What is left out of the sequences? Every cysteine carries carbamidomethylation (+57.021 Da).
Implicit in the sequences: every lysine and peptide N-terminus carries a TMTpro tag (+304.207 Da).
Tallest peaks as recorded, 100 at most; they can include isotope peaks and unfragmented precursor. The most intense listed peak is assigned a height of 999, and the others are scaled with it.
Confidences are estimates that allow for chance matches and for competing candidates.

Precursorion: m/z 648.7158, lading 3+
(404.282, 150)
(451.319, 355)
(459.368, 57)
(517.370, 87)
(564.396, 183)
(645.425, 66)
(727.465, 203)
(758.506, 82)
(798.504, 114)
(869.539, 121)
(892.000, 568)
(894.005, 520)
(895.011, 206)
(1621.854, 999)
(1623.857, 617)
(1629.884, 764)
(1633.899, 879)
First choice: VLQRNCAAYLK - likely / VIQRNCAAYLK - long shot
Mass alone cannot separate the I and L versions.
Fragment assignments, taking the likeliest candidate: 451.32 y1, 727.47 y3, 404.28 b1, 869.54 y5, 798.50 y4, 517.37 b2, 645.43 b3

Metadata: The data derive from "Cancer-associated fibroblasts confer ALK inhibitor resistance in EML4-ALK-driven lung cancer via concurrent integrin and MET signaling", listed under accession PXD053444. The origin of the sample is Homo sapiens. The study asks how cancer-associated fibroblasts make EML4-ALK-driven non-small cell lung cancer cells resistant to ALK kinase inhibitors. Cell-type-specific labelling with amino acid precursors (CTAP) was combined with TMTpro 16-plex expression proteomics to compare cancer cells in monoculture and in coculture with fibroblasts, treated with vehicle (DMSO) or an ALK inhibitor, with 4 replicates each. All runs here are high-pH fractions of one multiplexed pool. Sample conditions: run type: fraction series; extract: whole proteome (no phospho-enrichment); tmt channels: vehicle (DMSO) or ALK inhibitor (AL1), monoculture or coculture with fibroblasts, 4 replicates each; fraction: 01. The protein sample was treated with trypsin for digestion. Spectrometer: Q Exactive.